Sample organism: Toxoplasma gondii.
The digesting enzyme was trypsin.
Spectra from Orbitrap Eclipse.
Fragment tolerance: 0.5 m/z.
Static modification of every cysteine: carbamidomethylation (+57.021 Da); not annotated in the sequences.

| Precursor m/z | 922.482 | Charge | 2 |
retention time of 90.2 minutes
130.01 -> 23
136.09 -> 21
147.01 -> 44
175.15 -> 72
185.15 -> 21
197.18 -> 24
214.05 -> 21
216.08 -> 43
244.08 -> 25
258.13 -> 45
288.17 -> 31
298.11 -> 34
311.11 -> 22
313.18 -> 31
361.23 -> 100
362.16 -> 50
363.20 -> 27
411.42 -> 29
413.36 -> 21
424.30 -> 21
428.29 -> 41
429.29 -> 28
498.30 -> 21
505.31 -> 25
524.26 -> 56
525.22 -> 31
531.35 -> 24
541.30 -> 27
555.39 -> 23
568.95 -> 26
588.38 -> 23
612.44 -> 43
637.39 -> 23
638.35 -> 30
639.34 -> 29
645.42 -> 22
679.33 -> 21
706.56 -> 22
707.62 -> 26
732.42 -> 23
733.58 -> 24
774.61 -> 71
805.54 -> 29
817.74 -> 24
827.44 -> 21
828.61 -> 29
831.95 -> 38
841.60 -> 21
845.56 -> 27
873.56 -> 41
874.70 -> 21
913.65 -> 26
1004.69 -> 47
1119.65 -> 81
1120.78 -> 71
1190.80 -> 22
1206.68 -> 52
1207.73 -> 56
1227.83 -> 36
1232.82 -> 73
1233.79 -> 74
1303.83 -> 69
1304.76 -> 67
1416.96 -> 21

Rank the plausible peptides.
1) LAQDLALDMVEGSAALAR: almost certain, 99%

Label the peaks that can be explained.
1119.65 is y11, 1232.82 is y12, 175.15 is y1, 1120.78 is y11 13C, 774.61 is y8, 1303.83 is y13, 1304.76 is y13 13C, 1004.69 is y10, 612.44 is b6, 873.56 is y9, 428.29 is b4, 313.18 is b3, 411.42 is b4-NH3, 541.30 is b5, 707.62 is b7-H2O, 913.65 is p-H2O(2+), 588.38 is y6, 645.42 is y7, 185.15 is b2, 1416.96 is y14, 874.70 is y9 13C, 413.36 is y4-NH3

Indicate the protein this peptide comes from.
Pyrroline-5-carboxylate reductase (TGME49_236070, S8ETF2), residues 266 to 283.

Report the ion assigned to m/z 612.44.
Identity of m/z 612.44: b6 - the first 6 residues (LAQDLA), charge 1+.

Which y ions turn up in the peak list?
y1, y6, y7, y8, y9, y10, y11, y12, y13 and y14.